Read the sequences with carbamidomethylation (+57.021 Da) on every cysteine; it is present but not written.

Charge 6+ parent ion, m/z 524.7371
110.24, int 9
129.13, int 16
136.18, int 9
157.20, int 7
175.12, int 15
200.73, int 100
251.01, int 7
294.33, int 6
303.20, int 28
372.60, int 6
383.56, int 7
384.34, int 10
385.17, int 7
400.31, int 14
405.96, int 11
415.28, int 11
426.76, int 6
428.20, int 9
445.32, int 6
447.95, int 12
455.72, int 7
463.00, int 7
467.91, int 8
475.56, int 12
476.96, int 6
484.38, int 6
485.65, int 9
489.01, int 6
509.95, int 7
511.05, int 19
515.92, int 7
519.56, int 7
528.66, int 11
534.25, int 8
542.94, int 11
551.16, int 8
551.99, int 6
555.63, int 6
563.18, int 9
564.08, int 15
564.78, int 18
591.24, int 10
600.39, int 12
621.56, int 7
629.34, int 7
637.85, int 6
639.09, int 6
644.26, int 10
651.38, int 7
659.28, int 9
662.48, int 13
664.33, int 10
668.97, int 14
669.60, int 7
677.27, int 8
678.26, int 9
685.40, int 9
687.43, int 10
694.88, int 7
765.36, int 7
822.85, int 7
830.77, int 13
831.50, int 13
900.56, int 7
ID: MDHLAKDICPSAMGYHNQGHDSYDPKR, probability 99%
Chemical formula: C132H199N41O43S3 | Matched intensity: 35% | Bonds covered: 9 of 26 | Observed mass: 3142.379 Da
Assigned peaks: 110.24 (immonium H), 136.18 (immonium Y), 157.20 (y1-H2O), 175.12 (y1), 200.73 (y3(2+)), 303.20 (y2), 384.34 (b3), 400.31 (y3), 463.00 (b8(2+)), 542.94 (b9(2+)), 591.24 (b10(2+)), 678.26 (y5), 687.43 (y18(3+)), 765.36 (y6)

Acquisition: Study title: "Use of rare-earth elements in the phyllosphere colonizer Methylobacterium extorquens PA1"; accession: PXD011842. Material from Methylorubrum extorquens PA1 was analysed. Protein cleavage by trypsin. The mass spectrometer used was Orbitrap Fusion, with HCD as the fragmentation method. MS2 resolution: low (0.5 m/z tolerance).